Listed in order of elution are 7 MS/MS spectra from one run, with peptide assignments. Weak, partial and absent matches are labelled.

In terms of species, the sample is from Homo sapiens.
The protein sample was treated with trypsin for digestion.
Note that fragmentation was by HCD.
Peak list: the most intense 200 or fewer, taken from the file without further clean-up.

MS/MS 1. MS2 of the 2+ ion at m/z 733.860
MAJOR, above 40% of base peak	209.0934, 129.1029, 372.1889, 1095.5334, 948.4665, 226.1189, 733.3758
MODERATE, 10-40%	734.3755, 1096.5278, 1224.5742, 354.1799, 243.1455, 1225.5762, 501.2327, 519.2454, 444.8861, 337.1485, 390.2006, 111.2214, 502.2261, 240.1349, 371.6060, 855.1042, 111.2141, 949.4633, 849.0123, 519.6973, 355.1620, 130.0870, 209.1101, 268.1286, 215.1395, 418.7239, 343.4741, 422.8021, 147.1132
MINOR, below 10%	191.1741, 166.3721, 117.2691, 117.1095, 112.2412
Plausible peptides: {"NKEFSQTLENEK": "very likely"}
Share of listed intensity explained: 51%
Source protein: Golgin subfamily B member 1 (GOLGB1, Q14789)
Species: Homo sapiens
What each peak is:
y(1): 147.1132
y(3): 390.2006
y(4): 519.2454
y(9): 1095.5334
y(10): 1224.5742
b(2): 243.1455
b(3): 372.1889
y(1)-H2O: 129.1029
y(1)-NH3: 130.0870
y(4)-H2O: 501.2327
b(2)-NH3: 226.1189
b(3)-H2O: 354.1799
b(3)-NH3: 355.1620
b(4)-NH3: 502.2261
TL internal: 215.1395
y(9) iso1: 1096.5278
y(10) iso1: 1225.5762

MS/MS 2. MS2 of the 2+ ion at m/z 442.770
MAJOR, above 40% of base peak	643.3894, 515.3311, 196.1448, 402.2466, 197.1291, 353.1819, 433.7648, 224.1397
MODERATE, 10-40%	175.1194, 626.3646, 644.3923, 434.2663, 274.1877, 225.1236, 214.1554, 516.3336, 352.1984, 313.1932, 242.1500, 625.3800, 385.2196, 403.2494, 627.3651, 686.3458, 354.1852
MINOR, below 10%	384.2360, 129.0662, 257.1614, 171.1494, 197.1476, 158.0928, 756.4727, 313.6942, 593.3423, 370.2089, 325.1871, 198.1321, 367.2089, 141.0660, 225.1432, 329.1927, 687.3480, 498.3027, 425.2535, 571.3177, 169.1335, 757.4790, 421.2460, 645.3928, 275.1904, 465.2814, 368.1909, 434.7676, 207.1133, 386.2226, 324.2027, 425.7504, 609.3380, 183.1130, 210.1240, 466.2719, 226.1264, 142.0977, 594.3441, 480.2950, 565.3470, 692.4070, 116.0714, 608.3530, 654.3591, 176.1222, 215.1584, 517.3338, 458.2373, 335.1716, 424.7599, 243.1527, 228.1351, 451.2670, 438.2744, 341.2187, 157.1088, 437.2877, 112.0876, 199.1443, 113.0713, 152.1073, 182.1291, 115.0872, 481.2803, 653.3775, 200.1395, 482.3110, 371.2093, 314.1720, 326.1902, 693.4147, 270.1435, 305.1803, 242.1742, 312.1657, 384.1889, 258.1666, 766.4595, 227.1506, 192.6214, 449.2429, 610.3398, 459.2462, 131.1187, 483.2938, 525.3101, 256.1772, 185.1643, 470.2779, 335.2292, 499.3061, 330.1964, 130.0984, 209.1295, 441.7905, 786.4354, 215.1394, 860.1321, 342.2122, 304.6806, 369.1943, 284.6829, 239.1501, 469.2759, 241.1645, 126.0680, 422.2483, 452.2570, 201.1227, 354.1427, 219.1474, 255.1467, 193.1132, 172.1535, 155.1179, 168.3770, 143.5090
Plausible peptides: {"QLQIQVR": "near certain"}
Share of listed intensity explained: 71%
Source protein: Golgin subfamily B member 1 (GOLGB1, Q14789)
Species: Homo sapiens
What each peak is:
y(1): 175.1194
y(2): 274.1877
y(3): 402.2466
y(4): 515.3311
y(5): 643.3894
y(6): 756.4727
b(2): 242.1500
b(3): 370.2089
b(4): 483.2938
y(1)-H2O: 157.1088
y(1)-NH3: 158.0928
y(2)-H2O: 256.1772
y(2)-NH3: 257.1614
y(3)-H2O: 384.2360
y(3)-NH3: 385.2196
y(4)-NH3: 498.3027
y(5)-NH3: 626.3646
b(2)-H2O: 224.1397
b(2)-NH3: 225.1236
b(3)-H2O: 352.1984
b(3)-NH3: 353.1819
b(4)-H2O: 465.2814
b(5)-H2O: 593.3423
b(6)-H2O: 692.4070
a(2): 214.1554
a(3): 342.2122
precursor-H2O²⁺: 433.7648
QV-CO internal: 200.1395
QV internal: 228.1351
IQV internal: 341.2187
QIQV internal: 469.2759
immonium R-NH3: 112.0876
y(1) iso1: 176.1222
a(2) iso1: 215.1584
b(2)-H2O iso1: 225.1432
b(2)-NH3 iso1: 226.1264
b(2) iso1: 243.1527
y(2)-NH3 iso1: 258.1666
y(2) iso1: 275.1904
b(3)-NH3 iso1: 354.1852
b(3) iso1: 371.2093
y(3)-NH3 iso1: 386.2226
y(3) iso1: 403.2494
precursor-H2O²⁺ iso1: 434.2663
precursor-H2O²⁺ iso2: 434.7676
y(4)-NH3 iso1: 499.3061
y(4) iso1: 516.3336
y(4) iso2: 517.3338
b(5)-H2O iso1: 594.3441
y(5)-NH3 iso1: 627.3651
y(5) iso1: 644.3923
y(5) iso2: 645.3928
b(6)-H2O iso1: 693.4147
y(6) iso1: 757.4790

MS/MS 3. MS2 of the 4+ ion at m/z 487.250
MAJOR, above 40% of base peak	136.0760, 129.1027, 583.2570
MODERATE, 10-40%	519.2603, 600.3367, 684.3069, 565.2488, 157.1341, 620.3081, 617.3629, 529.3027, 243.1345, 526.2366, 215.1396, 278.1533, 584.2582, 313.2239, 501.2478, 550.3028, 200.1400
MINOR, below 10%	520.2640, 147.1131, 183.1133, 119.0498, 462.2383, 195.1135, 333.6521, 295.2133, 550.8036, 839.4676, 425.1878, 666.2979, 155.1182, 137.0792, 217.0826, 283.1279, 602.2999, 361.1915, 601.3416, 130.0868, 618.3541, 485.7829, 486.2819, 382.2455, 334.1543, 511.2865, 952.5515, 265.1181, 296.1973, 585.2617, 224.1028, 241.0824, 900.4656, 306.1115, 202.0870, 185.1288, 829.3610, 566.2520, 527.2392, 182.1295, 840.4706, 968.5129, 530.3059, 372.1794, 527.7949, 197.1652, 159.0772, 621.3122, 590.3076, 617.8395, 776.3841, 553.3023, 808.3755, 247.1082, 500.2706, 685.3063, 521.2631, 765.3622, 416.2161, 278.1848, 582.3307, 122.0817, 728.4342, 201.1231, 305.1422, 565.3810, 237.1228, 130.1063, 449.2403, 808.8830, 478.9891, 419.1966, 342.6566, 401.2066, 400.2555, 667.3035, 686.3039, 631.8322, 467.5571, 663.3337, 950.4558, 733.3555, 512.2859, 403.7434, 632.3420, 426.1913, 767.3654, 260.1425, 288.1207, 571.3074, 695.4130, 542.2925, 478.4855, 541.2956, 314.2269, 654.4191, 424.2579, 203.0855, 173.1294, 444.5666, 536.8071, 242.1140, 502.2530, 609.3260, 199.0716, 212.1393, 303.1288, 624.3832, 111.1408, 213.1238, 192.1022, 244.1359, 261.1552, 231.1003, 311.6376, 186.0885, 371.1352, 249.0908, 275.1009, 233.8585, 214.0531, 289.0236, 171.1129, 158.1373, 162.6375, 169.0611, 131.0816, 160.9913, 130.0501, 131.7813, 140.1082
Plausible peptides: {"KAISEAKLEEYTGTM[Oxidation]MK": "very likely"}
Share of listed intensity explained: 78%
Source protein: Secretagogin (SCGN, O76038)
Species: Homo sapiens
What each peak is:
y(1): 147.1131
y(2): 278.1533
y(3): 425.1878
y(4): 526.2366
y(5): 583.2570
y(6): 684.3069
y(6)²⁺: 342.6566
b(2): 200.1400
b(3): 313.2239
b(4): 400.2555
b(5): 529.3027
b(6): 600.3367
b(7): 728.4342
b(10)²⁺: 550.3028
b(11)²⁺: 631.8322
y(1)-H2O: 129.1027
y(1)-NH3: 130.0868
y(2)-H2O: 260.1425
y(3)-CH4SO: 361.1915
y(4)-CH4SO: 462.2383
y(5)-CH4SO: 519.2603
y(5)-H2O: 565.2488
y(5)-H2O²⁺: 283.1279
y(6)-CH4SO: 620.3081
y(6)-H2O: 666.2979
y(6)-H2O²⁺: 333.6521
y(7)-H2O: 829.3610
y(14)-H2O²⁺: 808.3755
b(2)-H2O: 182.1295
b(2)-NH3: 183.1133
b(3)-H2O: 295.2133
b(3)-NH3: 296.1973
b(4)-H2O: 382.2455
b(5)-H2O: 511.2865
b(6)-H2O: 582.3307
b(9)-H2O: 952.5515
b(10)-H2O²⁺: 541.2956
TG-CO internal: 131.0816
AI-CO internal: 157.1341
TG internal: 159.0772
IS-CO internal: 173.1294
AI internal: 185.1288
SE-H2O internal: 199.0716
IS internal: 201.1231
LE-CO internal: 215.1396
SE internal: 217.0826
YT-CO internal: 237.1228
LE internal: 243.1345
YT-H2O internal: 247.1082
TM[Oxidation] internal: 249.0908
YT internal: 265.1181
SEA internal: 288.1207
GTM[Oxidation] internal: 306.1115
LEE internal: 372.1794
AISE internal: 401.2066
SEAK internal: 416.2161
KLEE internal: 500.2706
immonium Y: 136.0760
y(1)-H2O iso1: 130.1063
immonium Y iso1: 137.0792
AI-CO internal iso1: 158.1373
LE internal iso1: 244.1359
b(3) iso1: 314.2269
y(6)-H2O²⁺ iso1: 334.1543
y(3) iso1: 426.1913
b(5)-H2O iso1: 512.2859
y(5)-CH4SO iso1: 520.2640
y(5)-CH4SO iso2: 521.2631
y(4) iso1: 527.2392
b(5) iso1: 530.3059
b(10)²⁺ iso1: 550.8036
y(5)-H2O iso1: 566.2520
y(5) iso1: 584.2582
y(5) iso2: 585.2617
b(6) iso1: 601.3416
y(6)-CH4SO iso1: 621.3122
y(6)-H2O iso1: 667.3035
y(6) iso1: 685.3063
y(6) iso2: 686.3039
y(14)-H2O²⁺ iso1: 808.8830

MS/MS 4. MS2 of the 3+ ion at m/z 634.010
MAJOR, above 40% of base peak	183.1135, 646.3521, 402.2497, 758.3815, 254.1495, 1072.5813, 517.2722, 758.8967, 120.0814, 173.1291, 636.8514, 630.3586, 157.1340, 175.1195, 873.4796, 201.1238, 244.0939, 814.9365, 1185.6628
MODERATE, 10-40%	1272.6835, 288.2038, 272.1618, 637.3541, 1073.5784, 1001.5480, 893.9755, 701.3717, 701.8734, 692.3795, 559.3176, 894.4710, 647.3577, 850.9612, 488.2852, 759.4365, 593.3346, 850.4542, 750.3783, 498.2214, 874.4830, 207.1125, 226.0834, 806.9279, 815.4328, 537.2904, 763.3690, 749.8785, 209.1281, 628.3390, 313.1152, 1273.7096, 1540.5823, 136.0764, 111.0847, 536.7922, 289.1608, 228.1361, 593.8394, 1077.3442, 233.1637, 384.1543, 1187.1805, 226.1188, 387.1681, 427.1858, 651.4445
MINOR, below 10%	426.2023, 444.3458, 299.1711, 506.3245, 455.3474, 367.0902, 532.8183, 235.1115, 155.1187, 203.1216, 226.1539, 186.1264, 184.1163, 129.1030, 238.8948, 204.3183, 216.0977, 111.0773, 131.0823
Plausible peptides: {"LSALNESLAQDKLDLNR": "near certain"}
Share of listed intensity explained: 62%
Source protein: Rootletin (CROCC, Q5TZA2)
Species: Homo sapiens
What each peak is:
y(1): 175.1195
y(2): 289.1608
y(3): 402.2497
y(4): 517.2722
y(5): 630.3586
y(7): 873.4796
y(8): 1001.5480
y(9): 1072.5813
y(9)²⁺: 536.7922
y(10): 1185.6628
y(10)²⁺: 593.3346
y(11): 1272.6835
y(11)²⁺: 636.8514
y(12)²⁺: 701.3717
y(14)²⁺: 814.9365
y(15)²⁺: 850.4542
y(16)²⁺: 893.9755
b(2): 201.1238
b(3): 272.1618
b(6): 628.3390
b(13)²⁺: 692.3795
b(2)-H2O: 183.1135
b(3)-H2O: 254.1495
a(2): 173.1291
NE-CO internal: 216.0977
NE-H2O internal: 226.0834
LN internal: 228.1361
NE internal: 244.0939
ALN internal: 299.1711
b(2)-H2O iso1: 184.1163
y(9)²⁺ iso1: 537.2904
y(10)²⁺ iso1: 593.8394
y(11)²⁺ iso1: 637.3541
y(12)²⁺ iso1: 701.8734
y(14)²⁺ iso1: 815.4328
y(15)²⁺ iso1: 850.9612
y(7) iso1: 874.4830
y(16)²⁺ iso1: 894.4710
y(9) iso1: 1073.5784

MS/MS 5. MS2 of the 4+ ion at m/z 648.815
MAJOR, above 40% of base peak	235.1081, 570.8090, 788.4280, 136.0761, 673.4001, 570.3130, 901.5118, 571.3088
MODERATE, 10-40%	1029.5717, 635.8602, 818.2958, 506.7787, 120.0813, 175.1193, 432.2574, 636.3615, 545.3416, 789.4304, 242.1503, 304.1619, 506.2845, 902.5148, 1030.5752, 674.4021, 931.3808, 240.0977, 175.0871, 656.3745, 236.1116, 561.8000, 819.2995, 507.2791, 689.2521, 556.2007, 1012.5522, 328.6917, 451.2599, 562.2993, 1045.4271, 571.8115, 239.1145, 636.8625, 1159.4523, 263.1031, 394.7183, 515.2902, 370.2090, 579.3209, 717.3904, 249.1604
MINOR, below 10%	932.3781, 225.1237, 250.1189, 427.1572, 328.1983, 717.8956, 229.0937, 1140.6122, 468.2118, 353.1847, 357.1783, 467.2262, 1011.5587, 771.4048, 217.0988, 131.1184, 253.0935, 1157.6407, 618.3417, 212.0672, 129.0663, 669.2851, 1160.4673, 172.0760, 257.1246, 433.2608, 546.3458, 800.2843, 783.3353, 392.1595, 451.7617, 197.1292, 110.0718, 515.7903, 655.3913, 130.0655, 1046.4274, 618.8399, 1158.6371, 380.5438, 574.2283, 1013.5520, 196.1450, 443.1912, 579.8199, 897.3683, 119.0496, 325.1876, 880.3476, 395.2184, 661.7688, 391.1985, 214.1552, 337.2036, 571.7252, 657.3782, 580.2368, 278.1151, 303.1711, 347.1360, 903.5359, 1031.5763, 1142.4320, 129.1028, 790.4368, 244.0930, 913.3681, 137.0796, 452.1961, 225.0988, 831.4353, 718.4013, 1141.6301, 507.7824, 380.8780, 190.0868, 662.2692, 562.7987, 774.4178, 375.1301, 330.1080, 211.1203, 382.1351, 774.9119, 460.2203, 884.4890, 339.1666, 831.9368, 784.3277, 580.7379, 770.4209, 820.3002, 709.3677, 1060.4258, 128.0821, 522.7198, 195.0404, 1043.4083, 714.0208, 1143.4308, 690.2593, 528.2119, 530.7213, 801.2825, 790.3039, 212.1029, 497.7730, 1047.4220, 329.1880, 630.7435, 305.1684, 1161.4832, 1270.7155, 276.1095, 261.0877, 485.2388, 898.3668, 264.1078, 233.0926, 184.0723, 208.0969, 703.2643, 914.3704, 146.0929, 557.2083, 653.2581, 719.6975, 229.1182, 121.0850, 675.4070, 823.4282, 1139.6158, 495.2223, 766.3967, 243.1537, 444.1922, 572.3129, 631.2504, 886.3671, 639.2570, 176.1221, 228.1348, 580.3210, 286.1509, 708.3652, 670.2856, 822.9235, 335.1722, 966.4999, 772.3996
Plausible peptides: {"DFSSHDEINNYLQQIDQLKER": "near certain"}
Share of listed intensity explained: 77%
Source protein: Golgin subfamily B member 1 (GOLGB1, Q14789)
Species: Homo sapiens
What each peak is:
y(1): 175.1193
y(2): 304.1619
y(3): 432.2574
y(4): 545.3416
y(5): 673.4001
y(5)²⁺: 337.2036
y(6): 788.4280
y(6)²⁺: 394.7183
y(7): 901.5118
y(7)²⁺: 451.2599
y(8): 1029.5717
y(8)²⁺: 515.2902
y(9)²⁺: 579.3209
y(10): 1270.7155
y(10)²⁺: 635.8602
y(11)²⁺: 717.3904
y(12)²⁺: 774.4178
y(13)²⁺: 831.4353
b(2): 263.1031
b(5): 574.2283
b(6): 689.2521
b(7): 818.2958
b(8): 931.3808
b(9): 1045.4271
b(10)²⁺: 580.2368
b(11)²⁺: 661.7688
y(2)-H2O: 286.1509
y(5)-H2O: 655.3913
y(5)-NH3: 656.3745
y(5)-H2O²⁺: 328.1983
y(5)-NH3²⁺: 328.6917
y(6)-H2O: 770.4209
y(6)-NH3: 771.4048
y(7)-NH3: 884.4890
y(8)-H2O: 1011.5587
y(8)-NH3: 1012.5522
y(8)-H2O²⁺: 506.2845
y(8)-NH3²⁺: 506.7787
y(9)-H2O: 1139.6158
y(9)-NH3: 1140.6122
y(9)-H2O²⁺: 570.3130
y(9)-NH3²⁺: 570.8090
y(13)-NH3²⁺: 822.9235
b(7)-H2O: 800.2843
b(8)-H2O: 913.3681
b(10)-NH3: 1142.4320
b(10)-NH3²⁺: 571.7252
b(11)-NH3²⁺: 653.2581
a(2): 235.1081
a(7): 790.3039
LQ-CO internal: 214.1552
SH internal: 225.0988
IN internal: 228.1348
NN internal: 229.0937
ID internal: 229.1182
LQ internal: 242.1503
DQ internal: 244.0930
NY-CO internal: 250.1189
HD internal: 253.0935
QQ internal: 257.1246
NY internal: 278.1151
EIN-H2O internal: 339.1666
EIN internal: 357.1783
LQQ internal: 370.2090
HDE internal: 382.1351
NYL internal: 391.1985
NNY internal: 392.1595
SSHD internal: 427.1572
QQID internal: 485.2388
HDEI internal: 495.2223
immonium H: 110.0718
immonium F: 120.0813
immonium Y: 136.0761
immonium F iso1: 121.0850
immonium Y iso1: 137.0796
y(1) iso1: 176.1221
a(2) iso1: 236.1116
LQ internal iso1: 243.1537
b(2) iso1: 264.1078
y(2) iso1: 305.1684
y(6)²⁺ iso1: 395.2184
y(3) iso1: 433.2608
y(7)²⁺ iso1: 451.7617
y(8)-NH3²⁺ iso1: 507.2791
y(8)-NH3²⁺ iso2: 507.7824
y(8)²⁺ iso1: 515.7903
y(4) iso1: 546.3458
y(9)-NH3²⁺ iso1: 571.3088
y(9)-NH3²⁺ iso2: 571.8115
y(9)-NH3²⁺ iso3: 572.3129
y(9)²⁺ iso1: 579.8199
y(9)²⁺ iso2: 580.3210
b(10)²⁺ iso1: 580.7379
y(10)²⁺ iso1: 636.3615
y(10)²⁺ iso2: 636.8625
y(5)-NH3 iso1: 657.3782
b(11)²⁺ iso1: 662.2692
y(5) iso1: 674.4021
y(5) iso2: 675.4070
b(6) iso1: 690.2593
y(11)²⁺ iso1: 717.8956
y(11)²⁺ iso2: 718.4013
y(6) iso1: 789.4304
y(6) iso2: 790.4368
b(7)-H2O iso1: 801.2825
b(7) iso1: 819.2995
b(7) iso2: 820.3002
y(13)-NH3²⁺ iso1: 823.4282
y(13)²⁺ iso1: 831.9368
y(7) iso1: 902.5148
b(8)-H2O iso1: 914.3704
b(8) iso1: 932.3781
y(8)-NH3 iso1: 1013.5520
y(8) iso1: 1030.5752
y(8) iso2: 1031.5763
b(9) iso1: 1046.4274
b(9) iso2: 1047.4220
b(10)-NH3 iso1: 1143.4308

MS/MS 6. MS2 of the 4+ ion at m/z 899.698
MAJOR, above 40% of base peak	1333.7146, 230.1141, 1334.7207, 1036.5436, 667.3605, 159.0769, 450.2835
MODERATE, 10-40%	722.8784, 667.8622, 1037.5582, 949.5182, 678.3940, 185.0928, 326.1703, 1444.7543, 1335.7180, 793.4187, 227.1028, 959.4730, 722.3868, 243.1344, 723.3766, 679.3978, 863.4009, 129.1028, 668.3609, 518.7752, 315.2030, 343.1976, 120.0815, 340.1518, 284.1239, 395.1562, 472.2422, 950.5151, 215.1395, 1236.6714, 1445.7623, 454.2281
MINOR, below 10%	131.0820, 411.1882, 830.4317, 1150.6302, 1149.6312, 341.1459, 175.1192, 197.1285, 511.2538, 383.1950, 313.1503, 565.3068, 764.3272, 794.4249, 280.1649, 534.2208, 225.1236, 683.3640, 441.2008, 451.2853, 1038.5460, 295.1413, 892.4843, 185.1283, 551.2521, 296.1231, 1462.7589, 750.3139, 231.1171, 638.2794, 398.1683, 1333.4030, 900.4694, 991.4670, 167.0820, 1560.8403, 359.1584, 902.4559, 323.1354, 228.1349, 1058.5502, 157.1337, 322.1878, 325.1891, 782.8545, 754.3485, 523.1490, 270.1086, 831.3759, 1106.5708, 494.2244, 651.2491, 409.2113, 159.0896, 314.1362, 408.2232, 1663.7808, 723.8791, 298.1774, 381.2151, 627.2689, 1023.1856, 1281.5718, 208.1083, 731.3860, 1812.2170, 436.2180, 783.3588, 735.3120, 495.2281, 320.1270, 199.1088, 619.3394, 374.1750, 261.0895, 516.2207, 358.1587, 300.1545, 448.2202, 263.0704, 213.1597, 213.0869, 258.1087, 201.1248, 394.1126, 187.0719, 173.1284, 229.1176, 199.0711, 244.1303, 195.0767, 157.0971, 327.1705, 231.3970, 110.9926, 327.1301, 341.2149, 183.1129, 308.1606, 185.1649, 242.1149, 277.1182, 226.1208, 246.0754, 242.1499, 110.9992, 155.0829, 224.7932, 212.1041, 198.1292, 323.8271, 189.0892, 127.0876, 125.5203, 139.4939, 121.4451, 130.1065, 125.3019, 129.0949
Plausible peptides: {"TGALEGPEVDGFVKDM[Oxidation]MELVQPSISGVDLDKFR": "toss-up", "TGALEGPEVDGFVKDMM[Oxidation]ELVQPSISGVDLDKFR": "toss-up"}
Same sequence; the site is what is uncertain.
Source protein: Secretagogin (SCGN, O76038)
Species: Homo sapiens
What each peak is, taking the likeliest candidate:
y(1): 175.1192
y(2): 322.1878
y(3): 450.2835
y(4): 565.3068
y(5): 678.3940
y(6): 793.4187
y(7): 892.4843
y(8): 949.5182
y(9): 1036.5436
y(9)²⁺: 518.7752
y(10): 1149.6312
y(11): 1236.6714
y(12): 1333.7146
y(12)²⁺: 667.3605
y(13)²⁺: 731.3860
y(14): 1560.8403
y(27)³⁺: 1023.1856
b(2): 159.0769
b(3): 230.1141
b(4): 343.1976
b(5): 472.2422
y(13)-NH3: 1444.7543
y(13)-H2O²⁺: 722.3868
y(13)-NH3²⁺: 722.8784
b(3)-H2O: 212.1041
b(4)-H2O: 325.1891
b(5)-H2O: 454.2281
b(6)-H2O: 511.2538
a(2): 131.0820
a(4): 315.2030
GP-CO internal: 127.0876
GV-CO internal: 129.1028
GP internal: 155.0829
GV internal: 157.0971
AL-CO internal: 157.1337
PS-H2O internal: 167.0820
SI-CO internal: 173.1284
SI-H2O internal: 183.1129
PS internal: 185.0928
AL internal: 185.1283
LV-CO internal: 185.1649
EG internal: 187.0719
PE-CO internal: 199.1088
SI internal: 201.1248
LV internal: 213.1597
LE-CO internal: 215.1395
LE-H2O internal: 225.1236
QP internal: 226.1208
PE internal: 227.1028
VQ internal: 228.1349
EV internal: 229.1176
GAL internal: 242.1499
LE internal: 243.1344
KD internal: 244.1303
ME internal: 261.0895
DM[Oxidation] internal: 263.0704
PSI-H2O internal: 280.1649
EGP internal: 284.1239
QPS-H2O internal: 295.1413
PSI internal: 298.1774
LEG internal: 300.1545
PEV-H2O internal: 308.1606
QPS internal: 313.1503
DGF internal: 320.1270
PEV internal: 326.1703
SGVD internal: 359.1584
MEL internal: 374.1750
GPEV internal: 383.1950
DM[Oxidation]M internal: 394.1126
PEVD internal: 441.2008
immonium F: 120.0815
GV-CO internal iso1: 130.1065
b(3) iso1: 231.1171
PEV internal iso1: 327.1705
y(3) iso1: 451.2853
y(12)²⁺ iso1: 667.8622
y(12)²⁺ iso2: 668.3609
y(5) iso1: 679.3978
y(13)-NH3²⁺ iso1: 723.3766
y(13)-NH3²⁺ iso2: 723.8791
y(6) iso1: 794.4249
y(8) iso1: 950.5151
y(10) iso1: 1150.6302
y(12) iso1: 1334.7207
y(12) iso2: 1335.7180
y(13)-NH3 iso1: 1445.7623

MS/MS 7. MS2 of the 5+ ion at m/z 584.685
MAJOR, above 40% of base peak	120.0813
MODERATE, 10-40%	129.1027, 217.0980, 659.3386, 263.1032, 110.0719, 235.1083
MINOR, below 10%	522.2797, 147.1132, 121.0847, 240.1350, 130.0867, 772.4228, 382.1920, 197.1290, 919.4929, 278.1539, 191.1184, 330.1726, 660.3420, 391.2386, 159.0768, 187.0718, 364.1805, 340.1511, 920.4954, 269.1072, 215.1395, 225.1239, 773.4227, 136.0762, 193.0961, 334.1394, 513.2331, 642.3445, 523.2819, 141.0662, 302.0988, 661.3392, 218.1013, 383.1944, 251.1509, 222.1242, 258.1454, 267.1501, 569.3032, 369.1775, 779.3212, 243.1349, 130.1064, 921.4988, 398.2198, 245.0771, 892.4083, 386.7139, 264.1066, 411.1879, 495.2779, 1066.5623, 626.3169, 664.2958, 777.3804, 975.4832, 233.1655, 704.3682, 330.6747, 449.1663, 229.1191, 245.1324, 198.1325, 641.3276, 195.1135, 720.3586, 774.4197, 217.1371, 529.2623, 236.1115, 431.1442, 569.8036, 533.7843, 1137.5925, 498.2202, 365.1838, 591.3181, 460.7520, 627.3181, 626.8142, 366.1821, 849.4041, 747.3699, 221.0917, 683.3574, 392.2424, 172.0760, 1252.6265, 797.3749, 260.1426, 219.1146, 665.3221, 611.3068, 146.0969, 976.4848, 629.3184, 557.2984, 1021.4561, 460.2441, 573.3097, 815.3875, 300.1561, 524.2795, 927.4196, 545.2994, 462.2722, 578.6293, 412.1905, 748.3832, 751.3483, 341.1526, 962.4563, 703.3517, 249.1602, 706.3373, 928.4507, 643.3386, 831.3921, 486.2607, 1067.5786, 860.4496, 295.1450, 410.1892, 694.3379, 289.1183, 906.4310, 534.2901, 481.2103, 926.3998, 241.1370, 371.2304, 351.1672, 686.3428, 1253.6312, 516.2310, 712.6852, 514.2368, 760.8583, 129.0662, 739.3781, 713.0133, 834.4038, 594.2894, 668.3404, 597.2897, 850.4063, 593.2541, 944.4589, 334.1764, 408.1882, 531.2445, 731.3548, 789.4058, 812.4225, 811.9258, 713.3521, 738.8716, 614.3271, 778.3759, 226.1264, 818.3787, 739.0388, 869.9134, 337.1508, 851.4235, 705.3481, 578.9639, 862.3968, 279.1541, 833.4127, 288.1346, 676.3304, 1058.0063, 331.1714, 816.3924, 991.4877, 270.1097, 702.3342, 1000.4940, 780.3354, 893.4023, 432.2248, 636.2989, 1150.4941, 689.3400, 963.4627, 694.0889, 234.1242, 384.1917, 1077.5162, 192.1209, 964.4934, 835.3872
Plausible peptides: {"FDADEKGYIEEKELDAFFLHMLMK": "near certain"}
Share of listed intensity explained: 69%
Source protein: Secretagogin (SCGN, O76038)
Species: Homo sapiens
What each peak is:
y(1): 147.1132
y(2): 278.1539
y(3): 391.2386
y(4): 522.2797
y(5): 659.3386
y(5)²⁺: 330.1726
y(6): 772.4228
y(6)²⁺: 386.7139
y(6)³⁺: 258.1454
y(7): 919.4929
y(7)²⁺: 460.2441
y(8): 1066.5623
y(8)²⁺: 533.7843
y(9): 1137.5925
y(9)²⁺: 569.3032
y(10): 1252.6265
y(11)²⁺: 683.3574
y(13)²⁺: 811.9258
b(2): 263.1032
b(3): 334.1394
b(4): 449.1663
b(8): 926.3998
b(16)²⁺: 927.4196
y(1)-H2O: 129.1027
y(1)-NH3: 130.0867
y(2)-H2O: 260.1426
y(12)-H2O²⁺: 738.8716
b(9)-H2O: 1021.4561
a(2): 235.1083
DA-CO internal: 159.0768
DA internal: 187.0718
AF-CO internal: 191.1184
GY-CO internal: 193.0961
IE-CO internal: 215.1395
ML-CO internal: 217.1371
AF internal: 219.1146
GY internal: 221.0917
IE-H2O internal: 225.1239
LD internal: 229.1191
IE internal: 243.1349
DE internal: 245.0771
ML internal: 245.1324
LH internal: 251.1509
FF-CO internal: 267.1501
HM internal: 269.1072
FF internal: 295.1450
LDA internal: 300.1561
DAD internal: 302.0988
GYI internal: 334.1764
AFF internal: 366.1821
KEL internal: 371.2304
LHM internal: 382.1920
FLH internal: 398.2198
DADE internal: 431.1442
KGYI internal: 462.2722
DAFF internal: 481.2103
KELD internal: 486.2607
LHML internal: 495.2779
HMLM internal: 513.2331
EEKE internal: 516.2310
FLHM internal: 529.2623
immonium H: 110.0719
immonium F: 120.0813
immonium Y: 136.0762
immonium F iso1: 121.0847
y(1)-H2O iso1: 130.1064
AF-CO internal iso1: 192.1209
IE-H2O internal iso1: 226.1264
a(2) iso1: 236.1115
b(2) iso1: 264.1066
HM internal iso1: 270.1097
y(2) iso1: 279.1541
y(5)²⁺ iso1: 330.6747
LHM internal iso1: 383.1944
y(3) iso1: 392.2424
HMLM internal iso1: 514.2368
y(4) iso1: 523.2819
y(8)²⁺ iso1: 534.2901
y(9)²⁺ iso1: 569.8036
y(5) iso1: 660.3420
y(5) iso2: 661.3392
y(12)-H2O²⁺ iso1: 739.3781
y(6) iso1: 773.4227
y(6) iso2: 774.4197
y(13)²⁺ iso1: 812.4225
y(7) iso1: 920.4954
y(7) iso2: 921.4988
y(10) iso1: 1253.6312